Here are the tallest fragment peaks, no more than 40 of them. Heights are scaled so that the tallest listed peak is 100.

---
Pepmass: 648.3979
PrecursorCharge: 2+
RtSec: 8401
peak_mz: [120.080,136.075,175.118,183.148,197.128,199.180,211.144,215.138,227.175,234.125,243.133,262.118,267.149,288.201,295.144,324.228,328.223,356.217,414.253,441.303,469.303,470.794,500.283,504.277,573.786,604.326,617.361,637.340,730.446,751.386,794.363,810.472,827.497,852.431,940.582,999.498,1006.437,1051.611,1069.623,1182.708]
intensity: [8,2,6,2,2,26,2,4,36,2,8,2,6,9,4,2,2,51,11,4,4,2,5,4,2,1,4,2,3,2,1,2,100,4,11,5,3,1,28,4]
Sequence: ILEIPLILTDR
Assignment confidence: 0.99
Mods: none
Molecular formula: C60H106N14O17
Backbone bonds with an ion: 8 of 10
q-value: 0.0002
Protein: Cadherin domain-containing protein (HPBE_LOCUS7565, A0A3P7XEW6)
Location: 154-164
Organism: Heligmosomoides polygyrus
Measured neutral mass: 1294.781 Da
Assigned peaks: 175.12 is y1; 504.28 is y4; 617.36 is y5; 730.45 is y6; 827.50 is y7; 414.25 is y7(2+); 940.58 is y8; 470.79 is y8(2+); 1069.62 is y9; 1182.71 is y10; 227.18 is b2; 356.22 is b3; 469.30 is b4; 810.47 is y7-NH3; 1051.61 is y9-H2O; 199.18 is a2; 328.22 is a3; 183.15 is IP-CO internal; 197.13 is LT-H2O internal; 211.14 is IP internal; 215.14 is LT internal; 243.13 is LE internal; 324.23 is IPL internal

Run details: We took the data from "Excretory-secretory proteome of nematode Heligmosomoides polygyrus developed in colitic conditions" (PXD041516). The sample material stems from Heligmosomoides polygyrus bakeri. The sample: material: excretory-secretory products; time: L4 stage (6 days post infection). Proteolysis: trypsin. Instrument of acquisition: LTQ Orbitrap Elite.